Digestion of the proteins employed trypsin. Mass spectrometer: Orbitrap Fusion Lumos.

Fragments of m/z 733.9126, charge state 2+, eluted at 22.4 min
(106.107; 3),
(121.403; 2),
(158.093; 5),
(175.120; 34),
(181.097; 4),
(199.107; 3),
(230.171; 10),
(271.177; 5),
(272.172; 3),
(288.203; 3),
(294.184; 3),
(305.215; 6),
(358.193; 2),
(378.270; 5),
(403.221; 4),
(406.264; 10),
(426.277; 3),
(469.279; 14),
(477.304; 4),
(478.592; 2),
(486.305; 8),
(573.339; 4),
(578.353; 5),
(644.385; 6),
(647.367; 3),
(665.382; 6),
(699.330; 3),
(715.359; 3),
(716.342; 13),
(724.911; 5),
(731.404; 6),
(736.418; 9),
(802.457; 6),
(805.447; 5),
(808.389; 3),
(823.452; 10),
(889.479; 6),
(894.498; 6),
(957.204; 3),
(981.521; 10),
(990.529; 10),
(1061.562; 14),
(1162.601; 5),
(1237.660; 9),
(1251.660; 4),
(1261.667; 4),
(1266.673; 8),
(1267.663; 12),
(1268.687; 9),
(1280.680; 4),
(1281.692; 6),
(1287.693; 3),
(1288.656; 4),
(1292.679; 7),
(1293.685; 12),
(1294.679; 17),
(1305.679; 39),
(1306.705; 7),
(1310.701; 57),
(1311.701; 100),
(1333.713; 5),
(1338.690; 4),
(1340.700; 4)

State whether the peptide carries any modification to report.
Yes, specifically a TMTpro tag on the N-terminus.

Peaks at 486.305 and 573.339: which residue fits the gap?
It works out to 87.034, which fits serine (S) (residue mass 87.032).

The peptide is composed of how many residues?
12 residues long.

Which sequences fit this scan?
[+304.2071]-TATSASASPTLR
Chance of being right: 0.99

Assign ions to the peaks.
ion	m/z
y1-NH3	158.093
y1	175.120
y2-NH3	271.177
y2	288.203
intact tag	305.215
a1	378.270
b1	406.264
y4-NH3	469.279
b2	477.304
y4	486.305
y5	573.339
b3	578.353
y6	644.385
b4-H2O	647.367
b4	665.382
prec-H2O 2+	724.911
y7	731.404
b5	736.418
y8	802.457
b6-H2O	805.447
b6	823.452
y9	889.479
b7	894.498
b8	981.521
y10	990.529
y11	1061.562

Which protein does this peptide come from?
Auxilin (Dnajc6, Q80TZ3), residues 588 to 599.

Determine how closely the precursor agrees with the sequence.
Using the theoretical m/z of 733.9103, one obtains an error of +3.1 ppm.